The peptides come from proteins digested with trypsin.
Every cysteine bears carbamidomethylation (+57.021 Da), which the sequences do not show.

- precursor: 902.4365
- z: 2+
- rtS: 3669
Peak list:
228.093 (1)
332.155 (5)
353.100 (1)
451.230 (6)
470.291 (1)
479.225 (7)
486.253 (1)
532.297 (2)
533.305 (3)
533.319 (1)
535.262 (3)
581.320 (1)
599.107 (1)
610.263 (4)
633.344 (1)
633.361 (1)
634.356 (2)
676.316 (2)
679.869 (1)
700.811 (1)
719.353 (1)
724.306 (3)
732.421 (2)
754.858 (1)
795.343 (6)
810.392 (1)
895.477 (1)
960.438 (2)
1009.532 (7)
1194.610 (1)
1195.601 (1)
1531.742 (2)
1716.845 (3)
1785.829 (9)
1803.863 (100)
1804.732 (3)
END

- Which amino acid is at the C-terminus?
  Lysine, symbol K.

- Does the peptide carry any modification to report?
  No.

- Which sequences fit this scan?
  {"SPFFMNAGGYVTGSQLK": "almost certain, 99%"}

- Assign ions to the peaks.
  1803.863 precursor, 1009.532 y10, 479.225 b4, 451.230 a4, 795.343 b7, 332.155 b3, 610.263 b5, 1716.845 y16, 724.306 b6, 532.297 y5, 732.421 y7, 895.477 y8, 633.361 y6, 810.392 y15++, 1194.610 y12

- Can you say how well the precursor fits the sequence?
  Error in ppm: -4.3 (calculated m/z 902.4404).